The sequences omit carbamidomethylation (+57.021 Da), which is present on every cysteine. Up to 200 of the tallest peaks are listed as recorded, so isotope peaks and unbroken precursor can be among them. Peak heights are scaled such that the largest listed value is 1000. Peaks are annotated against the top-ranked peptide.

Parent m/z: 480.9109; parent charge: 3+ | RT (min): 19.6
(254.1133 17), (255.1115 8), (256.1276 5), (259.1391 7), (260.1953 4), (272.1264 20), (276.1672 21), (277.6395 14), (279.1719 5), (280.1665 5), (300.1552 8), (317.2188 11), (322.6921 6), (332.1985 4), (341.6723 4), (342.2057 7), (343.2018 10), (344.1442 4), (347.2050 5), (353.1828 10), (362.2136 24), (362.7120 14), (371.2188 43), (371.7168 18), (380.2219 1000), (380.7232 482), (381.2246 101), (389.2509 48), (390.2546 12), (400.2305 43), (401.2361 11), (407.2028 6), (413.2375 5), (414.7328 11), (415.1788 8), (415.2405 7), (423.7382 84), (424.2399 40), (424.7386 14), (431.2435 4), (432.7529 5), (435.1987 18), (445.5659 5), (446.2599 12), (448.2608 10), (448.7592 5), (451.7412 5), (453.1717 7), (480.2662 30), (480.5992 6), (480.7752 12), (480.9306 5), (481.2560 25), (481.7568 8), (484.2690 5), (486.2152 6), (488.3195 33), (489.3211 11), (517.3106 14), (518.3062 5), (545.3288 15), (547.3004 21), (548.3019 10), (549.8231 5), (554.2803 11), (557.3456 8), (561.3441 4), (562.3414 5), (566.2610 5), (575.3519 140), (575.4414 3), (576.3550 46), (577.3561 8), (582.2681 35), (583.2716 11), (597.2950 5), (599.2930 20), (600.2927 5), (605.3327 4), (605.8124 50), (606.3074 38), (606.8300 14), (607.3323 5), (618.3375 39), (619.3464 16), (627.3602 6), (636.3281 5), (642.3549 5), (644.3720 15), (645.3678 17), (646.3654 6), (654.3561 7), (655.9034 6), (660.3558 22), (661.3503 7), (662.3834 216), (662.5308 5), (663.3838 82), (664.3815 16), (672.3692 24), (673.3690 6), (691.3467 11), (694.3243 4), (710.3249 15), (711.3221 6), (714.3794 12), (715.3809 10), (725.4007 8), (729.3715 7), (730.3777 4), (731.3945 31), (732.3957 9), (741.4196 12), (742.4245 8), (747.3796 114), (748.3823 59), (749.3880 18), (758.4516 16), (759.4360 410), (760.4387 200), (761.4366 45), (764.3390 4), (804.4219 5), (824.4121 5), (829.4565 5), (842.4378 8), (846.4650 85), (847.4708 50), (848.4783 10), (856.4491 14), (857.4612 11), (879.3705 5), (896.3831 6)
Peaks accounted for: {"317.2188": "y3 +AVK", "446.2599": "y4 +E", "545.3288": "y5 +V", "660.3558": "y6 +D", "731.3945": "y7 +A", "435.1987": "b3 +DRY", "582.2681": "b4 +F", "710.3249": "b5 +Q", "896.3831": "b7 +AD", "255.1115": "b2-17", "764.3390": "b6-17", "879.3705": "b7-17", "407.2028": "a3", "583.2716": "b4 13C", "711.3221": "b5 13C", "732.3957": "y7 13C"}
Possible identities:
- DRYFQADVEAVK	fairly confident, 90%
Modifications: none
Cleavages seen: 7 of 11
Protein's organism: Myxococcus xanthus
Residues the ladder does not order: D1-Y3, A10-K12

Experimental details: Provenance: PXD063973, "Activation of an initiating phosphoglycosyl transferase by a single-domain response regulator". Sampled organism(s): Myxococcus xanthus DK 1622. Sample conditions: strain: DK1622 background; material: cells. The peptides result from digestion with trypsin. The measurements used Orbitrap Exploris 480 as the mass spectrometer and HCD for fragmentation.